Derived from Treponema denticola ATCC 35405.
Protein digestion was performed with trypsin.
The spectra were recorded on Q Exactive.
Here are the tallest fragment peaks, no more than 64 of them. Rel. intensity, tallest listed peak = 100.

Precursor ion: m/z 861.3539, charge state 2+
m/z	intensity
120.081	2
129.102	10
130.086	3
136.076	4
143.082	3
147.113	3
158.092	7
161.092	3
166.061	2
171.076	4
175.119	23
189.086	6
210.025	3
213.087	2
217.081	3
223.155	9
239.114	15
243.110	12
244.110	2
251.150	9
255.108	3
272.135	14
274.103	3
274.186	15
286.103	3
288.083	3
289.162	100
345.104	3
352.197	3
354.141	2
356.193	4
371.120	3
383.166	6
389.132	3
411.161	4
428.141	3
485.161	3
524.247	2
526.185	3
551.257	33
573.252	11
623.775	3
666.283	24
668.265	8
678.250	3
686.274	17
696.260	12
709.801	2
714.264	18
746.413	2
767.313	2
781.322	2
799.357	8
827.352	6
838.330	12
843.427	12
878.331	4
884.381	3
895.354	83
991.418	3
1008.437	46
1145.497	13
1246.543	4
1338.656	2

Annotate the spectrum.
{"175.119": "y_1", "289.162": "y_2", "551.257": "y_4", "666.283": "y_5", "838.330": "y_7", "895.354": "y_8", "1008.437": "y_9", "1145.497": "y_10", "573.252": "y_10++", "1246.543": "y_11", "623.775": "y_11++", "709.801": "y_13++", "767.313": "y_14++", "189.086": "b_2", "714.264": "b_7", "827.352": "b_8", "884.381": "b_9", "158.092": "y_1-NH3", "272.135": "y_2-NH3", "878.331": "y_8-NH3", "991.418": "y_9-NH3", "171.076": "b_2-H2O", "286.103": "b_3-H2O", "696.260": "b_7-H2O", "161.092": "a_2", "686.274": "a_7", "799.357": "a_8", "217.081": "int. TN(deam)", "223.155": "int. HL-CO", "239.114": "int. TH", "251.150": "int. HL", "274.103": "int. TN(deam)G", "288.083": "int. N(deam)GD", "345.104": "int. GGDD", "352.197": "int. THL", "354.141": "int. DTH", "389.132": "int. TN(deam)GD", "411.161": "int. GDTH", "120.081": "immonium F"}

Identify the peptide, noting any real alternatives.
{"STN(deam)GDTHLGGDDFDNR": 0.99}

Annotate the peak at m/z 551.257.
Identity of m/z 551.257: y_4 - the last 4 residues (FDNR), charge 1+.

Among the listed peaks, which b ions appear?
b2, b7, b8 and b9.